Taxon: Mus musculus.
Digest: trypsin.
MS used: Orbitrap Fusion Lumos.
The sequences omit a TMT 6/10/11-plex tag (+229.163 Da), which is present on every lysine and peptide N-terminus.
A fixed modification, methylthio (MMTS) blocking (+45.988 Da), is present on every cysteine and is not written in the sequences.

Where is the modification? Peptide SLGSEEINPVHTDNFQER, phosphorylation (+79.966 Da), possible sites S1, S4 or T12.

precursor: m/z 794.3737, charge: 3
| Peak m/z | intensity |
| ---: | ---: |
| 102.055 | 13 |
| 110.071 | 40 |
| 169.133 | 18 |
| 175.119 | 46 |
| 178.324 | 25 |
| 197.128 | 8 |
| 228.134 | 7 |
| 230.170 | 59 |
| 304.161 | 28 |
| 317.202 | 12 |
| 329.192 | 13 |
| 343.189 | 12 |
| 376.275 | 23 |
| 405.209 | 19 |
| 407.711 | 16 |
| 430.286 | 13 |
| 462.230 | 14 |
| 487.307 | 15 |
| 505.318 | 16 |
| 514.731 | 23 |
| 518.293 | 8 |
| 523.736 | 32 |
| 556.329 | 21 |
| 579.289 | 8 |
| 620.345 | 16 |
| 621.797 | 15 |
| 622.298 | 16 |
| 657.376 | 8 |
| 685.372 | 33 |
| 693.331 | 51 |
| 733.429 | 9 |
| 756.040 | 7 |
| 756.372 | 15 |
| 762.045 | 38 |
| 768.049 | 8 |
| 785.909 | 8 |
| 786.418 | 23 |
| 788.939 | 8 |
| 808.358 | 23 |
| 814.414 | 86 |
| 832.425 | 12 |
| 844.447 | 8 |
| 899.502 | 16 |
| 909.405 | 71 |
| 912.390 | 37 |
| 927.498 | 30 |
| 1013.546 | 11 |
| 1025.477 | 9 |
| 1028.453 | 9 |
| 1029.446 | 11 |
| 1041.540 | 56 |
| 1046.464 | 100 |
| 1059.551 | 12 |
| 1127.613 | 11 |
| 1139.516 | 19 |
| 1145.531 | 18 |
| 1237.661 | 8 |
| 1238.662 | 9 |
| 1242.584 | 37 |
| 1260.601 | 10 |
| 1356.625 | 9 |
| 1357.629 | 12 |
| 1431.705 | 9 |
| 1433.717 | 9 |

The modification is assigned to S4: SLGS[+79.9663]EEINPVHTDNFQER. b1 at 317.202, b2 at 430.286 and b3 at 487.307 will fit S4 but will not fit S1. The site that agrees with y7 at 909.405, b6 at 912.390 and y8 at 1046.464 is S4 and not T12.

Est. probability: 99%
Annotation: 175.119 -> y1; 304.161 -> y2; 579.289 -> y4; 693.331 -> y5; 808.358 -> y6; 909.405 -> y7; 1046.464 -> y8; 523.736 -> y8++; 1145.531 -> y9; 1242.584 -> y10; 621.797 -> y10++; 1356.625 -> y11; 317.202 -> b1; 430.286 -> b2; 487.307 -> b3; 912.390 -> b6; 1025.477 -> b7; 1139.516 -> b8; 1028.453 -> y8-H2O; 1029.446 -> y8-NH3; 514.731 -> y8-H2O++; 556.329 -> b4-H3PO4; 685.372 -> b5-H3PO4; 814.414 -> b6-H3PO4; 927.498 -> b7-H3PO4; 1041.540 -> b8-H3PO4; 1237.661 -> b10-H3PO4; 169.133 -> int(PV-CO); 197.128 -> int(PV); 228.134 -> int(IN); 102.055 -> Imm-E; 110.071 -> Imm-H; 230.170 -> intact tag; 622.298 -> y10++ isotope; 1238.662 -> b10-H3PO4 isotope; 1357.629 -> y11 isotope